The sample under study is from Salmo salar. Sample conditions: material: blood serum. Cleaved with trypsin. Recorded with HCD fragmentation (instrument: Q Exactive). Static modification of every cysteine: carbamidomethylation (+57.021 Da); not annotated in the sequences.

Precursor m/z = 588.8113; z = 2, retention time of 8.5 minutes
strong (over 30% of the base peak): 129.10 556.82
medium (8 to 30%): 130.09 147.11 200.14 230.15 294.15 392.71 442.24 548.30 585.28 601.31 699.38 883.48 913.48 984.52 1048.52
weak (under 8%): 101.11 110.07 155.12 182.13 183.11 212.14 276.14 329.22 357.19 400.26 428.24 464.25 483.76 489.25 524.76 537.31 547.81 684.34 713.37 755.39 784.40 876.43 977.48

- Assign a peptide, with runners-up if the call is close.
  KATFQHAVM[+15.9949]K - 0.99

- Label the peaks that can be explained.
  101.11 a1 | 110.07 imm(H) | 129.10 y1-H2O | 130.09 y1-NH3 | 147.11 y1 | 182.13 b2-H2O | 183.11 b2-NH3 | 200.14 b2 | 230.15 y2-CH4SO | 276.14 y2-H2O | 294.15 y2 | 329.22 y3-CH4SO | 357.19 b6++ | 392.71 b7++ | 400.26 y4-CH4SO | 442.24 b8++ | 464.25 y4 | 489.25 y8++ | 524.76 y9++ | 537.31 y5-CH4SO | 556.82 parent-CH4SO++ | 601.31 y5 | 713.37 b6 | 784.40 b7 | 876.43 y7 | 883.48 b8 | 977.48 y8 | 984.52 y9-CH4SO | 1048.52 y9

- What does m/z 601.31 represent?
  The peak at m/z 601.31 is the ion y5, which here means the last 5 residues (HAVMK), charge 1+.

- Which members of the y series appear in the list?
  y1, y2, y4, y5, y7, y8 and y9.

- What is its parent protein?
  Albumin 1 (alb1, P21848), residues 200 to 209.